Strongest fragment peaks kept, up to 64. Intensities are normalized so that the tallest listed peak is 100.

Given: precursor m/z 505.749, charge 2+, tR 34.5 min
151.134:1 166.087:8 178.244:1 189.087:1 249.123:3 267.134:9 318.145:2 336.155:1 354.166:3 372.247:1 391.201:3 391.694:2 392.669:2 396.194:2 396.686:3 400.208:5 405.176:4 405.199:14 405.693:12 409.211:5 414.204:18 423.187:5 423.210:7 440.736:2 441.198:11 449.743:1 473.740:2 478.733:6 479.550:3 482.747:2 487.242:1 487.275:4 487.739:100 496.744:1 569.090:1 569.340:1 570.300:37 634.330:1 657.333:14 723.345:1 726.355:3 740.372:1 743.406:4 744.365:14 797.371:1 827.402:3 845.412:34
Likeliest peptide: GRADGISSTF [99%]
Formula: C42H67N13O16
Intensity explained: 48%
Backbone bonds with an ion: 5 of 9
Source protein: Integrin alpha-4 (ITGA4, P13612)
Organism: Homo sapiens
Neutral mass: 1009.483 Da
Assigned peaks:
  166.087 y1
  189.087 int. ST
  249.123 y2-H2O
  267.134 y2
  336.155 y3-H2O
  354.166 y3
  414.204 b9-H2O++
  423.187 y4-H2O
  423.210 b9++
  441.198 y4
  496.744 precursor-H2O++
  570.300 b6
  657.333 b7
  726.355 b8-H2O
  744.365 b8
  797.371 y8
  827.402 b9-H2O
  845.412 b9

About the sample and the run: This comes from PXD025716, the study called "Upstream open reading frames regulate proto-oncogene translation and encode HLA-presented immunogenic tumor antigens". Sample species: Homo sapiens. The sample: material: CD34-enriched hematopoietic progenitor cells from mobilized blood; clinical group: benign (no hematological malignancy); extract: HLA class I peptides (W6/32 immunoaffinity); method: nano-LC-MS/MS, Orbitrap Fusion Lumos, CID, positive. The peptides under study were measured in the absence of a protease digestion step. Fragment ions were generated by CID.